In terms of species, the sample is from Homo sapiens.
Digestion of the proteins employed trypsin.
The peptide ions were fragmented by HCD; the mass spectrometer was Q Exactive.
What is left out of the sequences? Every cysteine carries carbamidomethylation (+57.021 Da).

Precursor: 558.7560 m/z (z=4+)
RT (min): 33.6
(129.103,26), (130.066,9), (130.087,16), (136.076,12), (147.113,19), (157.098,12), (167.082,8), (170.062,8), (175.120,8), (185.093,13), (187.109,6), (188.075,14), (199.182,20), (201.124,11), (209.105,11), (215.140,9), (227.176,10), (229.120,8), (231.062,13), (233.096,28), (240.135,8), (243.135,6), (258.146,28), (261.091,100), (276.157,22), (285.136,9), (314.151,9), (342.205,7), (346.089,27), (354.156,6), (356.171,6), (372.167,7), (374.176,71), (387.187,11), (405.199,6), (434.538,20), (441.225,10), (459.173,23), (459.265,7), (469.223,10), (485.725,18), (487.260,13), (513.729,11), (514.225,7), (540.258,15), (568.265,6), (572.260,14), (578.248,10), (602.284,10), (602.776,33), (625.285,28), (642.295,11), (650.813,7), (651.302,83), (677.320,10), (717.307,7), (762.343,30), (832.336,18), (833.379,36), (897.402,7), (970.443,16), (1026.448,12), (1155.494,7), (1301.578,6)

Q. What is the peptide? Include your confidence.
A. MEIIDDDVPSFHAHGYQ(deam)EK
Estimated probability: 99%
Lower-ranked matches: none found

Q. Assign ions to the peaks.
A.
  129.103 y1-18
  130.066 y2-17^2
  130.087 y1-17
  136.076 Imm-Y
  147.113 y1
  157.098 internal-PS-28
  167.082 internal-PS-18
  185.093 internal-PS
  199.182 internal-II-28
  201.124 internal-ID-28
  209.105 internal-HA
  215.140 internal-EI-28
  227.176 internal-II
  229.120 internal-ID
  231.062 internal-DD
  233.096 a2
  243.135 internal-EI
  258.146 y2-18
  261.091 b2
  276.157 y2
  285.136 internal-FH
  342.205 internal-IID
  346.089 internal-DDD
  354.156 internal-SFH-18
  356.171 internal-FHA
  372.167 internal-SFH
  374.176 b3
  387.187 y3-18
  405.199 y3
  434.538 y11^3
  459.173 internal-IDDD
  459.265 a4
  469.223 internal-PSFH
  485.725 y8^2
  487.260 b4
  540.258 internal-PSFHA
  568.265 y4
  602.284 b5
  602.776 y10^2
  625.285 y5
  642.295 y11-18^2
  651.302 y11^2
  677.320 internal-PSFHAH
  717.307 b6
  762.343 y6
  832.336 b7
  833.379 y7
  970.443 y8